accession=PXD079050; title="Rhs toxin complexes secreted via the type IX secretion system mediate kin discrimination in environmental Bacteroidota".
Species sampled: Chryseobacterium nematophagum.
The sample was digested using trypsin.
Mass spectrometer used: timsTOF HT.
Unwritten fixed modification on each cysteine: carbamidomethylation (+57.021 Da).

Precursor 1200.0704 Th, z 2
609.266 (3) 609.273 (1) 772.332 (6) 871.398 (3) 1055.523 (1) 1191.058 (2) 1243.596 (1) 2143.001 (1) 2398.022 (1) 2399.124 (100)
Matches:
1. IGSFTSSNTNFTSALVYSCGASK	0.60
2. other	0.40
Explained peaks:
- precursor, 2399.12
- y7, 772.33
- y6, 609.27
- y8, 871.40
- precursor-18^2+, 1191.06
- y10, 1055.52
- y12, 1243.60